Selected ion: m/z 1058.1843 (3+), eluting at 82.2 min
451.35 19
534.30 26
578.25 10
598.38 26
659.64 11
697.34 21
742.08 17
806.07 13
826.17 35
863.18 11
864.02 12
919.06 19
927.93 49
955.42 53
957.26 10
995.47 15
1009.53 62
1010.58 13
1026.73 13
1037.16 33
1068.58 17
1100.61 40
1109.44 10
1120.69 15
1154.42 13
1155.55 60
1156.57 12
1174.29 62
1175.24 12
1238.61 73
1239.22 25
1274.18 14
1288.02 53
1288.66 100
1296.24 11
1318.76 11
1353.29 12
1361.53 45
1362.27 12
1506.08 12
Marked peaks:
m/z 451.35: y1 +K[TMTpro]
m/z 598.38: y2 +M[Oxidation]
m/z 697.34: y3 +V
m/z 826.17: y4 +E
m/z 955.42: y5 +E
m/z 1068.58: y6 +L
m/z 1155.55: y7 +S
m/z 578.25: y7²⁺
m/z 1318.76: y8 +Y
m/z 1026.73: y14²⁺
m/z 957.26: b6
m/z 1120.69: b7 +Y
m/z 742.08: b10²⁺ +SQF
m/z 806.07: b11²⁺ +Q
m/z 863.18: b12²⁺ +D
m/z 927.93: b13²⁺ +E
m/z 1009.53: b14²⁺ +Y
m/z 1109.44: b16²⁺ +SL
m/z 1174.29: b17²⁺ +E
m/z 1238.61: b18²⁺ +E
m/z 1288.02: b19²⁺ +V
m/z 1361.53: b20²⁺ +M[Oxidation]
m/z 1100.61: b16-H2O²⁺
m/z 1156.57: y7 isotope
Rank 1: [TMTpro]-HSVNNTYSQFQDEYSLEEVM[Oxidation]K[TMTpro] (confidence 99%)
Modifications: a TMTpro tag on the N-terminus, oxidation on M20 and a TMTpro tag on K21
Monoisotopic mass: 3171.5316 Da
Matched intensity: 68%
Bond coverage: 13 of 20
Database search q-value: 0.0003
From protein: Sterol carrier protein 2 (Scp2, P32020)
Position in protein: 191-211
Taxon: Mus musculus
Observed mass: 3171.531 Da
Order not shown by the fragments: H1-T6, S8-F10

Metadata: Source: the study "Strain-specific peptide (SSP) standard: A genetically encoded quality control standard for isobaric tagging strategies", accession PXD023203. Sampled organism(s): Mus musculus. Sample details: material: liver; mixed channels: liver from 8 mouse strains (129S1/SvImJ, A/J, C57BL/6J, CAST/EiJ, NOD/ShiLtJ, NZO/HlLtJ, PWK/PhJ, WSB/EiJ). The peptides result from digestion with trypsin. Acquisition details: instrument Orbitrap Eclipse, fragmentation CID. Fragments were measured at unit resolution, so match them within 0.5 m/z.